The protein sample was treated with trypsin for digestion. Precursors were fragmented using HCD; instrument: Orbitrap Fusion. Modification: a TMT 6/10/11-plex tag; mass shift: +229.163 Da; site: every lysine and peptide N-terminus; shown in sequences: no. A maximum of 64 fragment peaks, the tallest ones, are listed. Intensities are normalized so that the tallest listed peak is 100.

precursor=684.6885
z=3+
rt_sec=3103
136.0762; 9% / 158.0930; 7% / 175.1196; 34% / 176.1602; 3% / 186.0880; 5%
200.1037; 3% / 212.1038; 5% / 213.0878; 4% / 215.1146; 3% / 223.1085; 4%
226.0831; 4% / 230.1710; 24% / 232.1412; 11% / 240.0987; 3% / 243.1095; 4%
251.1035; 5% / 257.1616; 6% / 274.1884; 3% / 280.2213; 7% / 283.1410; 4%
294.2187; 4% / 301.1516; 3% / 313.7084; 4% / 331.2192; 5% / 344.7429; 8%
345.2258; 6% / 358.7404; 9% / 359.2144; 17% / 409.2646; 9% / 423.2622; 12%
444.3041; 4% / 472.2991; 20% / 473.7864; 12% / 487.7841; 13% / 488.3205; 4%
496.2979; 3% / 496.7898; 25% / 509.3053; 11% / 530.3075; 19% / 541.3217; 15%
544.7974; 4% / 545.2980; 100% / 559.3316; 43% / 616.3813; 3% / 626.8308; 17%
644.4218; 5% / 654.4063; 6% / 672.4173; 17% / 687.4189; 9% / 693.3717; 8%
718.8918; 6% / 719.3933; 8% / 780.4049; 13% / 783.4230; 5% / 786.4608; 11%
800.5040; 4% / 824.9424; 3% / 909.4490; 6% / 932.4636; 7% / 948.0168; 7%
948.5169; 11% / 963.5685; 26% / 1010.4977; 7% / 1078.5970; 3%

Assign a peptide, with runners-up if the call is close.
EISLNQQTESYGQIGR (99%)

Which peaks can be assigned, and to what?
imm. Y = 136.0762 | y1-NH3 = 158.0930 | y1 = 175.1196 | y2-NH3 = 215.1146 | tag ion = 230.1710 | y2 = 232.1412 | a1 = 331.2192 | y3 = 345.2258 | b1 = 359.2144 | a2 = 444.3041 | b2 = 472.2991 | y5 = 530.3075 | b3-H2O = 541.3217 | b3 = 559.3316 | a4 = 644.4218 | b4-H2O = 654.4063 | b4 = 672.4173 | y6 = 693.3717 | y7 = 780.4049 | b5 = 786.4608 | y8 = 909.4490 | y9 = 1010.4977
Probably mixed in: KEEEDYIAQTLVR [z=3] - y2 = 274.1884 | y4 = 488.3205 | y5 = 616.3813 | y6 = 687.4189 | y7 = 800.5040 | y8 = 963.5685 | y9 = 1078.5970